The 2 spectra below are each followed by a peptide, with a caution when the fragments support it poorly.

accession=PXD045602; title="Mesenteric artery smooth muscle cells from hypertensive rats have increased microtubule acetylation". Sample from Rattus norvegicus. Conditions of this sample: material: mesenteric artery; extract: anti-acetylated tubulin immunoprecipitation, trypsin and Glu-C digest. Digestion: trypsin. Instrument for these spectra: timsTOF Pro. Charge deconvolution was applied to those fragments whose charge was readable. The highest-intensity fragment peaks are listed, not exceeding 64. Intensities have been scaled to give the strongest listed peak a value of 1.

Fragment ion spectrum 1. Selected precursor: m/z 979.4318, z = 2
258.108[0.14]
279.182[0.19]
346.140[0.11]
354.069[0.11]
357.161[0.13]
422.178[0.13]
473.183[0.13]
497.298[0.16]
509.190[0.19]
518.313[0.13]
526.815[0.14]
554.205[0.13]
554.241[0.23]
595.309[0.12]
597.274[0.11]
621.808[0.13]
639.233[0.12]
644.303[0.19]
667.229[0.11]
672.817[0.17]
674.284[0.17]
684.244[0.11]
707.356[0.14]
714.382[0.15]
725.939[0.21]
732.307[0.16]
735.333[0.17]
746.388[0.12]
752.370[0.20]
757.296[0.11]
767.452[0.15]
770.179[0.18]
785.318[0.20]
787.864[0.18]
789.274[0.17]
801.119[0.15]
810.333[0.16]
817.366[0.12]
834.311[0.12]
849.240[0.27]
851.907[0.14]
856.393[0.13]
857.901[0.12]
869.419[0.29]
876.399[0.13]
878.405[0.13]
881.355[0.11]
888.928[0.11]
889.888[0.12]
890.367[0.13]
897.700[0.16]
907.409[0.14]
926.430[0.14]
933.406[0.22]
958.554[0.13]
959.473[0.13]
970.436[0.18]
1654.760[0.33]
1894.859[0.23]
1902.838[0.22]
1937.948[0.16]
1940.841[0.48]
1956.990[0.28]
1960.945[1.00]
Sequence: DSTYSM[+15.9949]SSTLTLTKDEY
ID confidence: high
Modifications: oxidation on M6
Specificity: one end was not made by the enzyme
Residues the ladder does not order: D1-S2, Y4-S5, M6-L10, T11-T13, K14-Y17
Interpreted peaks: y4 554.241, y7 869.419, y14 1654.760, y15++ 878.405, b5 554.205, precursor-H2O++ 970.436

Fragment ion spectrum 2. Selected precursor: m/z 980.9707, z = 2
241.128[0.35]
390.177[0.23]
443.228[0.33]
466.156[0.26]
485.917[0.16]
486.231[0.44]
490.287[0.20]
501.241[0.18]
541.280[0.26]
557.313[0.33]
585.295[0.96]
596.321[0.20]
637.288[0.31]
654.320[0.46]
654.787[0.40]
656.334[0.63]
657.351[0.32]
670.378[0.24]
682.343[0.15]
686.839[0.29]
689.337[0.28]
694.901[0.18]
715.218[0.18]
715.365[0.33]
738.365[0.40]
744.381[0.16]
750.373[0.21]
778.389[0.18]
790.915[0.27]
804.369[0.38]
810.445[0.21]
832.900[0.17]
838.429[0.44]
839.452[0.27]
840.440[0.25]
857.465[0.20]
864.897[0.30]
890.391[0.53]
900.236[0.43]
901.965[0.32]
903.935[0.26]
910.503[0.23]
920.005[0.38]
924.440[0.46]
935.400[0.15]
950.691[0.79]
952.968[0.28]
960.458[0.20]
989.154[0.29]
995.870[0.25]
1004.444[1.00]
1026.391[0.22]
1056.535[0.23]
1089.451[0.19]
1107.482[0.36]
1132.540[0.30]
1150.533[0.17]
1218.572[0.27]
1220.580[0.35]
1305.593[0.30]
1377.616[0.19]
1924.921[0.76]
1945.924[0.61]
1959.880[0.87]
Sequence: VDPSYLM[+15.9949]LPGESARLHC[+57.0215]
ID confidence: low
Close rivals: GPRGPDGLAGDQGGHGAKGEK, very low
Different peptides fit this precursor.
Interpreted peaks (top candidate): y4 585.295, y5 656.334, b11 1218.572, b12 1305.593, y15-H2O++ 864.897, b7-H2O 804.369